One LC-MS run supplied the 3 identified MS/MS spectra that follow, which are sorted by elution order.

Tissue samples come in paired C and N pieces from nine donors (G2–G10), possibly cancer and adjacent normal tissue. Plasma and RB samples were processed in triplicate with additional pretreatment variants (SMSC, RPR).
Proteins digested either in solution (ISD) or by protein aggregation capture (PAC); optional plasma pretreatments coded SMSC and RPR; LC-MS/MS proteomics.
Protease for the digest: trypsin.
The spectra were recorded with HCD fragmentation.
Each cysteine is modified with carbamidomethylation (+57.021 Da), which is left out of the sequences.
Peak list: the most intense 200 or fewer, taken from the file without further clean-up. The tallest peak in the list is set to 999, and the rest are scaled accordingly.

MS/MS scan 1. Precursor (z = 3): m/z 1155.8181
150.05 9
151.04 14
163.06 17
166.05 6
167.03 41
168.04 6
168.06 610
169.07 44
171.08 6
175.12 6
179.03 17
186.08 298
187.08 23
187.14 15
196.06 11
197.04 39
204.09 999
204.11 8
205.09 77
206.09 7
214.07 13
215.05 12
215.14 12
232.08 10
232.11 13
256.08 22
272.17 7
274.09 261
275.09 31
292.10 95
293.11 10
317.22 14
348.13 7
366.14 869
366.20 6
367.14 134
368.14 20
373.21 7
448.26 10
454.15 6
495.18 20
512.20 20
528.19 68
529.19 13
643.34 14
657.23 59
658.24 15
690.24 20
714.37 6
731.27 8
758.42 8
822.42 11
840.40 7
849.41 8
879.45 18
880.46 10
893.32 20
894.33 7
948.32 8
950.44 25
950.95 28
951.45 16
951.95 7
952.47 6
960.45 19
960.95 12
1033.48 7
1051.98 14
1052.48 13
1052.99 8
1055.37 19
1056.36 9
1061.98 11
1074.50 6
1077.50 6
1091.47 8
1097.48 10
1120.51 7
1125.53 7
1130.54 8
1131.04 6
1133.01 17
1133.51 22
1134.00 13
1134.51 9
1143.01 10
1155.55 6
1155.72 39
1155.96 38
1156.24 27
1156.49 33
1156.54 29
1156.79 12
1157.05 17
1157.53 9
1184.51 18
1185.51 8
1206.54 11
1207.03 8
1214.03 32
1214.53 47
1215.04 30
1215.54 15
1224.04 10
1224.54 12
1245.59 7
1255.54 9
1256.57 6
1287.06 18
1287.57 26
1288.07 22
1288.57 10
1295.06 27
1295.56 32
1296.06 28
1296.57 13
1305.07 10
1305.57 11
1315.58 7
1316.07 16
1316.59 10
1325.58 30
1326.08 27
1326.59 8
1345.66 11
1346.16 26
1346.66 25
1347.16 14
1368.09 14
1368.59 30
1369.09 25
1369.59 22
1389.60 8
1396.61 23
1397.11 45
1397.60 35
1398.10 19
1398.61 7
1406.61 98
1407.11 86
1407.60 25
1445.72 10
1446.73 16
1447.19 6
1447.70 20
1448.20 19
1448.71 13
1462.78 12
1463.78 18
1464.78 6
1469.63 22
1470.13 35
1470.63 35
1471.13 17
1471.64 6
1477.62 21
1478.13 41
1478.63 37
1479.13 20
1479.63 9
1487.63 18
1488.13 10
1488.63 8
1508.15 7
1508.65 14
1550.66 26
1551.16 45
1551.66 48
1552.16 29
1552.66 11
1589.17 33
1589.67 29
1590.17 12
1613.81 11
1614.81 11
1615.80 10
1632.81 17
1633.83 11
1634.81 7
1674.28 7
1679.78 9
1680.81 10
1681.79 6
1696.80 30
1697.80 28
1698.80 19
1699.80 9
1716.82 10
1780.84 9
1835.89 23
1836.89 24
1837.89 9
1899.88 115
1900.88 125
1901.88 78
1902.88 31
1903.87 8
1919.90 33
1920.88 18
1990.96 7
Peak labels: 168.06 ox HexNAc-2H2O | 169.07 ox HexNAc-2H2O M+1 | 186.08 ox HexNAc-H2O | 187.08 ox HexNAc-H2O M+1 | 187.14 a2 | 204.09 ox HexNAc | 205.09 ox HexNAc M+1 | 206.09 ox HexNAc M+2 | 215.14 b2 | 317.22 y3 | 366.14 ox HexHexNAc | 367.14 ox HexHexNAc M+1 | 368.14 ox HexHexNAc M+2 | 448.26 y4 | 512.20 ox HexHexNAcFuc | 528.19 ox Hex2HexNAc | 529.19 ox Hex2HexNAc M+1 | 758.42 y7-CH4SO | 822.42 y7 | 950.44 Y1(2+) | 950.95 Y1(2+) M+1 | 951.45 Y1(2+) M+2 | 951.95 Y1(2+) M+3 | 1033.48 y9-CH4SO | 1051.98 Y2(2+) | 1052.48 Y2(2+) M+1 | 1052.99 Y2(2+) M+2 | 1120.51 y10-CH4SO | 1133.01 Y3(2+) | 1133.51 Y3(2+) M+1 | 1134.00 Y3(2+) M+2 | 1134.51 Y3(2+) M+3 | 1184.51 y10 | 1185.51 y10 M+1 | 1214.03 Y4(2+) | 1214.53 Y4(2+) M+1 | 1215.04 Y4(2+) M+2 | 1215.54 Y4(2+) M+3 | 1295.06 Y5(2+) | 1295.56 Y5(2+) M+1 | 1296.06 Y5(2+) M+2 | 1296.57 Y5(2+) M+3 | 1316.59 b12-CH4SO | 1696.80 Y0 | 1697.80 Y0 M+1 | 1698.80 Y0 M+2 | 1699.80 Y0 M+3 | 1899.88 Y1 | 1900.88 Y1 M+1 | 1901.88 Y1 M+2 | 1902.88 Y1 M+3
First choice: TLLNASCDNM(+15.99)LMGIK carrying about 1769 Da of N-glycan of unsettled composition (probable, 90%)

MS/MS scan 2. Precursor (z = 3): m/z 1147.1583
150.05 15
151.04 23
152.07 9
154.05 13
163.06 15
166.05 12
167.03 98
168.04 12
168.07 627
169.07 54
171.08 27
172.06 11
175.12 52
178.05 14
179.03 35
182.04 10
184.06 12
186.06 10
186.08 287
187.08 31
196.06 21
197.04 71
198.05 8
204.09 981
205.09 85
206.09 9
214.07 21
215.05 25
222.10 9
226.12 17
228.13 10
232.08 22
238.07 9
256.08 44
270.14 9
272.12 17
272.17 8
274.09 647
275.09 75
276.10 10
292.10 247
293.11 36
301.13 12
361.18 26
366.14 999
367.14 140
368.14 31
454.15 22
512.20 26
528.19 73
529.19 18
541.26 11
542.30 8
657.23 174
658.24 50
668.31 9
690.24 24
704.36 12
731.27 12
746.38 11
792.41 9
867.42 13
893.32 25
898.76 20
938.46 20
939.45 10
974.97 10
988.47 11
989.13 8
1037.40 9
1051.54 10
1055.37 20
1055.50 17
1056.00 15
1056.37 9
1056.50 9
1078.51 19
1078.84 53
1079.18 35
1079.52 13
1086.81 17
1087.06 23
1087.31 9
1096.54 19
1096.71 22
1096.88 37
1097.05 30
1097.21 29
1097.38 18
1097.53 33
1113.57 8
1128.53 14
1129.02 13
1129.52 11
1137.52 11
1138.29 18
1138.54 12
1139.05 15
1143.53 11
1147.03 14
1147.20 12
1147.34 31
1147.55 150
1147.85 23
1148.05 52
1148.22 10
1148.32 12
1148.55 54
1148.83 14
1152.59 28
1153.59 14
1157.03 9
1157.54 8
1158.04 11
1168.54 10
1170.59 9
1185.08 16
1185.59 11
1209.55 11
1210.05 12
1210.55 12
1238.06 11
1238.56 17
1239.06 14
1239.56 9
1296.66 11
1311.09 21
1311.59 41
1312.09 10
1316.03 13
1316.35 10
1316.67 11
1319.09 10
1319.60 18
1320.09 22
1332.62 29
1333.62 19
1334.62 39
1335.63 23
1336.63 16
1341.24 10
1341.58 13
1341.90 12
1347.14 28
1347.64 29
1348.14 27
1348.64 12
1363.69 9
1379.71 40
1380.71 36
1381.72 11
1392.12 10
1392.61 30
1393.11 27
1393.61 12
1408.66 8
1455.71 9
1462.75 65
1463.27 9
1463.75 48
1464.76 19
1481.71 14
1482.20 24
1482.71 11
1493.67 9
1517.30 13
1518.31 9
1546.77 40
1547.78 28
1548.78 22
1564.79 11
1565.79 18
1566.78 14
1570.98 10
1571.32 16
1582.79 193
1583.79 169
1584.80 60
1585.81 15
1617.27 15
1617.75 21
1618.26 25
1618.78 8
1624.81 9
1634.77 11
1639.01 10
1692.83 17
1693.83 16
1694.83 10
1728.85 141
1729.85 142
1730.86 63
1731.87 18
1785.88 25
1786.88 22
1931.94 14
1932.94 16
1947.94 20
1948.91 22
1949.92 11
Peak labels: 168.07 ox HexNAc-2H2O | 169.07 ox HexNAc-2H2O M+1 | 175.12 y1 | 186.08 ox HexNAc-H2O | 187.08 ox HexNAc-H2O M+1 | 204.09 ox HexNAc | 205.09 ox HexNAc M+1 | 206.09 ox HexNAc M+2 | 228.13 b2 | 274.09 ox NeuAc-H2O | 275.09 ox NeuAc-H2O M+1 | 276.10 ox NeuAc-H2O M+2 | 292.10 ox NeuAc | 293.11 ox NeuAc M+1 | 361.18 y3 | 366.14 ox HexHexNAc | 367.14 ox HexHexNAc M+1 | 368.14 ox HexHexNAc M+2 | 512.20 ox HexHexNAcFuc | 528.19 ox Hex2HexNAc | 529.19 ox Hex2HexNAc M+1 | 657.23 ox HexHexNAcNeuAc | 658.24 ox HexHexNAcNeuAc M+1 | 704.36 y6 | 867.42 y7 | 938.46 y8 | 939.45 y8 M+1 | 1051.54 y9 | 1055.50 Y4(2+) | 1056.00 Y4(2+) M+1 | 1056.50 Y4(2+) M+2 | 1152.59 y10 | 1153.59 y10 M+1 | 1379.71 Y0 | 1380.71 Y0 M+1 | 1381.72 Y0 M+2 | 1582.79 Y1 | 1583.79 Y1 M+1 | 1584.80 Y1 M+2 | 1585.81 Y1 M+3 | 1728.85 Y1+Fuc | 1729.85 Y1+Fuc M+1 | 1730.86 Y1+Fuc M+2 | 1731.87 Y1+Fuc M+3 | 1785.88 Y2 | 1786.88 Y2 M+1 | 1931.94 Y2+Fuc | 1932.94 Y2+Fuc M+1 | 1947.94 Y3
First choice: N(+2059.73)ITLAYTLEADR (probable, 90%)
Modifications: an N-glycan of composition HexNAc4Hex5Fuc1NeuAc1 on N1; Stretches of unproven order: N1-I2, T7-E9, A10-D11

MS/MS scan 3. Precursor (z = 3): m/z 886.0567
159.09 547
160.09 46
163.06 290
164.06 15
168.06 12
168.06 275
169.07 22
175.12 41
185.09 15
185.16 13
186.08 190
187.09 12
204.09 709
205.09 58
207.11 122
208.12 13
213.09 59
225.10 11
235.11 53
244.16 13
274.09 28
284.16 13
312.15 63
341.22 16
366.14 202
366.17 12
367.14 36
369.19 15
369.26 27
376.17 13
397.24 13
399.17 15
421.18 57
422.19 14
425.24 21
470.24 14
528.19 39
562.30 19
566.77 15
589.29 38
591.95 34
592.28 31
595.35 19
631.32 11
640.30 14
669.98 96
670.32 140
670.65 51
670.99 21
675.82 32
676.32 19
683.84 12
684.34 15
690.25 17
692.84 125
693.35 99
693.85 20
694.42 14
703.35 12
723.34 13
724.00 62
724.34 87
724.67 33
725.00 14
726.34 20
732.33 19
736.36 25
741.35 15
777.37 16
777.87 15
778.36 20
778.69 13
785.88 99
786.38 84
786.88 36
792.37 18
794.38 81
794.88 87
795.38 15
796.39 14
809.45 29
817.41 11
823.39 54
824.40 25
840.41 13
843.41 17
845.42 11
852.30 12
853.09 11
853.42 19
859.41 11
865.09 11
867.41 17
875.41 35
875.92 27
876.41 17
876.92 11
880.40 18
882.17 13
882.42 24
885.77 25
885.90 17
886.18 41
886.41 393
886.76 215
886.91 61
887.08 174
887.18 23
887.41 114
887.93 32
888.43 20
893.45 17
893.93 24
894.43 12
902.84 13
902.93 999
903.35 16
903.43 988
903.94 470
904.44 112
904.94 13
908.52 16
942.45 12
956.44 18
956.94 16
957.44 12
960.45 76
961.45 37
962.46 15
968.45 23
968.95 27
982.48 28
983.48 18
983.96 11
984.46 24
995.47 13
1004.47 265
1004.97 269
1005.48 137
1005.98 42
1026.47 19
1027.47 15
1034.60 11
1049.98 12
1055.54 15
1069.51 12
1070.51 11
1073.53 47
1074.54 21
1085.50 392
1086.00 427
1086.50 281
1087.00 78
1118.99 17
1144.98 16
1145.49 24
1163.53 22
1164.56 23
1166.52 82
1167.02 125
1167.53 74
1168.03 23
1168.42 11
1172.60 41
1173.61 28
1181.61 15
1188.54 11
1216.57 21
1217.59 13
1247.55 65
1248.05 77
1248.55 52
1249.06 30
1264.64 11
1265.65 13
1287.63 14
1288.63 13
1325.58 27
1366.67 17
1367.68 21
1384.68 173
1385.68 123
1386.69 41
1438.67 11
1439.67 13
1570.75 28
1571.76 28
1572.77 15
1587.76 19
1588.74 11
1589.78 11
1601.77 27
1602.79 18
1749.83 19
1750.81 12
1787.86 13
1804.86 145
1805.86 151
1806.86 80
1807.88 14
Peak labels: 159.09 immonium W | 160.09 immonium W M+1 | 168.06 ox HexNAc-2H2O | 169.07 ox HexNAc-2H2O M+1 | 175.12 y1 | 185.09 internal-PD-CO | 186.08 ox HexNAc-H2O | 204.09 ox HexNAc | 205.09 ox HexNAc M+1 | 207.11 a2 | 208.12 a2 M+1 | 213.09 internal-PD | 225.10 internal-HS | 235.11 b2 | 312.15 internal-PDV | 366.14 ox HexHexNAc | 367.14 ox HexHexNAc M+1 | 369.19 y3-NH3 | 399.17 internal-WPD | 421.18 b3 | 422.19 b3 M+1 | 425.24 internal-PDVI | 528.19 ox Hex2HexNAc | 562.30 internal-PDVIH | 669.98 Y2(3+) | 670.32 Y2(3+) M+1 | 670.65 Y2(3+) M+2 | 670.99 Y2(3+) M+3 | 684.34 y11(2+) | 724.00 Y3(3+) | 724.34 Y3(3+) M+1 | 724.67 Y3(3+) M+2 | 725.00 Y3(3+) M+3 | 732.33 b6 | 853.42 y7-NH3 | 902.93 Y1(2+) | 903.43 Y1(2+) M+1 | 903.94 Y1(2+) M+2 | 904.44 Y1(2+) M+3 | 982.48 b8 | 983.48 b8 M+1 | 1004.47 Y2(2+) | 1004.97 Y2(2+) M+1 | 1005.48 Y2(2+) M+2 | 1005.98 Y2(2+) M+3 | 1085.50 Y3(2+) | 1086.00 Y3(2+) M+1 | 1086.50 Y3(2+) M+2 | 1087.00 Y3(2+) M+3 | 1164.56 y10-NH3 | 1166.52 Y4(2+) | 1167.02 Y4(2+) M+1 | 1167.53 Y4(2+) M+2 | 1168.03 Y4(2+) M+3 | 1181.61 y10 | 1216.57 b10 | 1247.55 Y5(2+) | 1248.05 Y5(2+) M+1 | 1248.55 Y5(2+) M+2 | 1367.68 y11 | 1601.77 Y0 | 1804.86 Y1 | 1805.86 Y1 M+1 | 1806.86 Y1 M+2
First choice: AYWPDVIHSFPN(+1054.37)R (probable, 90%)
Modifications: an N-glycan of composition HexNAc2Hex4 on N12; Stretches of unproven order: A1-Y2, P4-V6, I7-H8, S9-F10, P11-N12